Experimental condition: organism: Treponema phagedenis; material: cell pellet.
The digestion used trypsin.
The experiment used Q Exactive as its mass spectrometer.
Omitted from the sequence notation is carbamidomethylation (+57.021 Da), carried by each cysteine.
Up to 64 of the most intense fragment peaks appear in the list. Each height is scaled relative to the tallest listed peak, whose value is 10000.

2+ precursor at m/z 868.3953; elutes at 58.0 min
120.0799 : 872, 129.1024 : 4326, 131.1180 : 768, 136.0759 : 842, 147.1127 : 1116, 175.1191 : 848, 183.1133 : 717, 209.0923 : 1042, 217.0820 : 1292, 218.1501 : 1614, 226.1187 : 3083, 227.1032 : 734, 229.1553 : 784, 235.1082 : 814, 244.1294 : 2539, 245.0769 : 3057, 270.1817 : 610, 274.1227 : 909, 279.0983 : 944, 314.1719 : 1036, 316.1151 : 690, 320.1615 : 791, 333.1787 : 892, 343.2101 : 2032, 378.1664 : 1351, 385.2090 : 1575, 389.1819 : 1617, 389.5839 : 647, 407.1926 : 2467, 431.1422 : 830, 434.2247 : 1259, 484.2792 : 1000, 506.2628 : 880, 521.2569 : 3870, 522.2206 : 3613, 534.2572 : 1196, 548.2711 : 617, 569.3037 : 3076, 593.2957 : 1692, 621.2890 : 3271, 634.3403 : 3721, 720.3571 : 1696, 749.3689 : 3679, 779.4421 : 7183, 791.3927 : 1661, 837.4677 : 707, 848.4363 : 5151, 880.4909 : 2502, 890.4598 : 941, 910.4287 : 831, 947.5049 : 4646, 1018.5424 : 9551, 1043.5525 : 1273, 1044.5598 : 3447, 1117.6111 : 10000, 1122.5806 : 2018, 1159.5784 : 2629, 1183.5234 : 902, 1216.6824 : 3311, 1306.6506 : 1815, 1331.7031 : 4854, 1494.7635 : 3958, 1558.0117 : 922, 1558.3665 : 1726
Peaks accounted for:
120.0799,Imm-F
136.0759,Imm-Y
175.1191,y1
217.0820,a2
245.0769,b2
316.1151,b3
343.2101,y3
431.1422,b4
569.3037,y5
779.4421,y7
880.4909,y8
1043.5525,y9
Top candidate: DEADFDYTPLPEPAR
Match confidence: 0.99
Runners-up: -
PTMs: none | Elemental formula: C77H110N18O28 | Monoisotopic mass: 1734.7737 Da | Cleavages seen: 9 of 14 | Order not shown by the fragments: D1-E2, F5-D6, P9-L10, P11-E12, P13-A14